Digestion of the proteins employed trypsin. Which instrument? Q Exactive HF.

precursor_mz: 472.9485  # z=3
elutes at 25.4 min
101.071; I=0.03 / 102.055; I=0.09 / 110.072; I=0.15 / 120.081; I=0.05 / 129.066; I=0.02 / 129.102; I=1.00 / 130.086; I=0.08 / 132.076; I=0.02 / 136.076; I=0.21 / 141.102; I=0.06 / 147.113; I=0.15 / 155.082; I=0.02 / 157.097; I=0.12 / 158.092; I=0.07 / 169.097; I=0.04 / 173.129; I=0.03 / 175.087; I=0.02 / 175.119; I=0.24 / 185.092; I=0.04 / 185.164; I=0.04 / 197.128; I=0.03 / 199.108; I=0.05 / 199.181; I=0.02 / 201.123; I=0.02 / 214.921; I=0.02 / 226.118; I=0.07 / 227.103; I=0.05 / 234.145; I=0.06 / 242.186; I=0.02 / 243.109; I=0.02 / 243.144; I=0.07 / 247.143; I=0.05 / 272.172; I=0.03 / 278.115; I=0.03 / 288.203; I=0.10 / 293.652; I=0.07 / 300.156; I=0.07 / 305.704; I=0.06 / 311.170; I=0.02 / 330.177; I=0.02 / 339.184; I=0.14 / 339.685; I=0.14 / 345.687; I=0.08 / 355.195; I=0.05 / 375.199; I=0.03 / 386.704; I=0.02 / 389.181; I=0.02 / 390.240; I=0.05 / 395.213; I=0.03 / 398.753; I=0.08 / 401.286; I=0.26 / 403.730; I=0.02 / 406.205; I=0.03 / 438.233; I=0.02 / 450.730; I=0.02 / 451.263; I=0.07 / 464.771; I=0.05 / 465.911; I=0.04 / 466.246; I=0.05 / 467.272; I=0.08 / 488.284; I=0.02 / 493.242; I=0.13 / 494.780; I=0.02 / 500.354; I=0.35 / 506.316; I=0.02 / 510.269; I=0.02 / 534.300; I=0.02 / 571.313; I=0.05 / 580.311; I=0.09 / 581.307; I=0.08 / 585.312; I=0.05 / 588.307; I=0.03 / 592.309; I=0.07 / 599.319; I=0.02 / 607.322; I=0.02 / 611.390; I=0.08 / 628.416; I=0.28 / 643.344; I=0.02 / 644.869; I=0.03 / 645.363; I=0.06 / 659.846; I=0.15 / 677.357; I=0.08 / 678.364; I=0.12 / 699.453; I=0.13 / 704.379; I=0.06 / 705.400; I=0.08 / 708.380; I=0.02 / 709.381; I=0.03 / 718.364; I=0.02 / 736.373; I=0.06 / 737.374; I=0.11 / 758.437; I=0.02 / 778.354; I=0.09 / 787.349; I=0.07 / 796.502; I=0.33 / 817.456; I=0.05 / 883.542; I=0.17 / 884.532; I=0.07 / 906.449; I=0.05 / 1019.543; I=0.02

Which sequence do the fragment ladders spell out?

The precursor at m/z 472.9485 with charge 3+ has a neutral mass of 1415.824 Da.

y series read C-terminus first; origin at water plus a proton (19.018):
y1 175.119: +156.101 = R
y2 288.203: +113.084 = L/I
y3 401.286: +113.083 = L/I
y4 500.354: +99.068 = V
y5 628.416: +128.062 = Q
y6 699.453: +71.037 = A
y7 796.502: +97.049 = P
y8 883.542: +87.040 = S
Last y ion to MH+: 533.29 = an open gap

Stepping through the b ions from the N-terminus, beginning from a proton (1.007):
b ion 406.205: +405.198 = an open gap
b ion 534.300: +128.095 = K

From these steps alone: <405.198>KSPAQVLLR. Leu and Ile weigh the same, so both are written L.

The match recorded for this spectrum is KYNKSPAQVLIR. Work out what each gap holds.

405.198 = KYN (calculated 405.201)
The peptide's calculated mass is 1415.825 Da.

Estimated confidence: 95%
Fragment matches:
* 500.354 = y4
* 796.502 = y7
* 628.416 = y5
* 401.286 = y3
* 175.119 = y1
* 136.076 = imm(Y)
* 883.542 = y8
* 699.453 = y6
* 493.242 = int YNKS
* 288.203 = y2
* 611.390 = y5-NH3
* 467.272 = prec-NH3+++
* 398.753 = y7++
* 158.092 = y1-NH3
* 390.240 = y7-NH3++
* 395.213 = b7++
* 101.071 = imm(Q)
* 406.205 = b3
* 644.869 = y11++
* 389.181 = b3-NH3
* 311.170 = b5++
* 330.177 = int NKS
* 450.730 = b8-NH3++
* 534.300 = b4
* 386.704 = b7-NH3++
* 506.316 = y9++